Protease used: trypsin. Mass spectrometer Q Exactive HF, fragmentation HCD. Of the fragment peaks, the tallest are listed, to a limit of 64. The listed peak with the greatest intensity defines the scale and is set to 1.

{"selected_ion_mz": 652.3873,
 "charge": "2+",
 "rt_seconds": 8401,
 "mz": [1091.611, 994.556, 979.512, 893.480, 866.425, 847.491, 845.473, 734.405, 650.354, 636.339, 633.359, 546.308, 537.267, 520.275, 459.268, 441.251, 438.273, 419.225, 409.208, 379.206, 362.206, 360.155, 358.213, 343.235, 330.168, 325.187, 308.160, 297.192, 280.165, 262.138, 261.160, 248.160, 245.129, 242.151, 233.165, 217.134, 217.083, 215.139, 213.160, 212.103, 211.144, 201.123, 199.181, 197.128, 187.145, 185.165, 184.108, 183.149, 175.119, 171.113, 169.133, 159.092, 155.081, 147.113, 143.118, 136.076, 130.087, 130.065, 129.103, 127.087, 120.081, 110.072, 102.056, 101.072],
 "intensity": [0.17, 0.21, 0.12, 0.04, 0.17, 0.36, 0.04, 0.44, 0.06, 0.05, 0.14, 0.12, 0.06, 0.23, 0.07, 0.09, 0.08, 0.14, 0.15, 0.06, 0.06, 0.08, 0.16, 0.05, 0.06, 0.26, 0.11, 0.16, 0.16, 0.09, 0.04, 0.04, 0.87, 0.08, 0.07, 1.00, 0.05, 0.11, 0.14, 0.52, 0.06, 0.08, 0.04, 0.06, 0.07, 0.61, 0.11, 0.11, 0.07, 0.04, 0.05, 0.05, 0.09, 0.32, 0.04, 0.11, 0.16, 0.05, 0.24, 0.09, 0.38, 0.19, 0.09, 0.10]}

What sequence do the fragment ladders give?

The 2+ precursor at m/z 652.3873 corresponds to a neutral mass of 1302.760 Da.

y series (read from the C-terminus; start 19.018, water plus a proton):
y1 147.113: +128.095 = K
y2 248.160: +101.047 = T
y3 362.206: +114.046 = N
y4 419.225: +57.019 = G
y5 520.275: +101.050 = T
y6 633.359: +113.084 = L/I
y7 734.405: +101.046 = T
y8 847.491: +113.086 = L/I
y9 994.556: +147.065 = F
y10 1091.611: +97.055 = P
From the last y ion to the whole peptide (MH+): 212.16 = maybe L/I + V; order not shown

Sequence with mass gaps: <gap 212.16>PFLTLTGNTK. I and L are not distinguished.

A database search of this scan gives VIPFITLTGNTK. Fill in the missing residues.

- VI: calculated 212.152, observed 212.16
Whole peptide: calculated 1302.755 Da, measured 1302.760.

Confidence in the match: 0.99
Explained peaks: y1 = 147.113, y2 = 248.160, y3 = 362.206, y4 = 419.225, y5 = 520.275, y6 = 633.359, y7 = 734.405, y8 = 847.491, y9 = 994.556, y10 = 1091.611, y10^2 = 546.308, b2 = 213.160, y1-H2O = 129.103, y1-NH3 = 130.087, a2 = 185.165, IPF internal = 358.213, Imm-F = 120.081